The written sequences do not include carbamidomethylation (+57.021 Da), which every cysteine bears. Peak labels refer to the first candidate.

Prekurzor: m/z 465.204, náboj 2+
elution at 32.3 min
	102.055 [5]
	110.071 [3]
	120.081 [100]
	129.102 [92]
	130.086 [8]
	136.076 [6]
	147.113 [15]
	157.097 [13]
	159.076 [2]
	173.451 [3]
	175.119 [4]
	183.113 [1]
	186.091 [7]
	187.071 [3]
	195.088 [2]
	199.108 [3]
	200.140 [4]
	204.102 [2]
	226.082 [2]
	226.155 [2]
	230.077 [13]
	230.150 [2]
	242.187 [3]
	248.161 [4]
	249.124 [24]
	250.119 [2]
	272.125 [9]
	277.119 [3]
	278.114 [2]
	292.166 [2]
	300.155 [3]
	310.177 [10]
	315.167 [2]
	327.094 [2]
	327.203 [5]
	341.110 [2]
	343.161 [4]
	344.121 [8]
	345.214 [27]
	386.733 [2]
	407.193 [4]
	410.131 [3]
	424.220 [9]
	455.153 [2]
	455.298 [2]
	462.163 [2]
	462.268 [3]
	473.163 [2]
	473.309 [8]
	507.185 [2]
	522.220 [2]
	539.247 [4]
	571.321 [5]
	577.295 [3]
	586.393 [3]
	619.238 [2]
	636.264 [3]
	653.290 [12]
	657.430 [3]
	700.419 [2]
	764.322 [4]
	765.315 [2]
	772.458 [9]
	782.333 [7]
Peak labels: 102.055 [imm E], 120.081 [imm F], 129.102 [y1-H2O], 130.086 [y1-NH3], 136.076 [imm Y], 147.113 [y1], 230.077 [int. ND], 249.124 [a2], 250.119 [int. NY-CO], 277.119 [b2], 278.114 [int. NY], 292.166 [y2-H2O], 310.177 [y2], 344.121 [int. NDN], 407.193 [y3-NH3], 424.220 [y3], 473.163 [int. ENDN], 507.185 [int. NDNY], 522.220 [y4-NH3], 539.247 [y4], 636.264 [y5-NH3], 653.290 [y5], 764.322 [y6-H2O], 782.333 [y6]
Top hit: FENDNYK (confidence 0.99)
Mods: none; Chemical formula: C41H56N10O15; Calculated mass: 928.3927 Da; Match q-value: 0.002; From protein: DNA gyrase subunit B (gyrB, D5RE78); Protein positions: 105-111; Order not shown by the fragments: none

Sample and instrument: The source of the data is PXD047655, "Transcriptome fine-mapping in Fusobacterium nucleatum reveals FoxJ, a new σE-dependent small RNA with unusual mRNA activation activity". Material from Fusobacterium nucleatum subsp. nucleatum ATCC 23726 was analysed. The sample: strain: ATCC 23726; material: cells; genome: NZ_CP028109.1. Cleaved with trypsin. MS instrument: Orbitrap Fusion | fragmentation: HCD.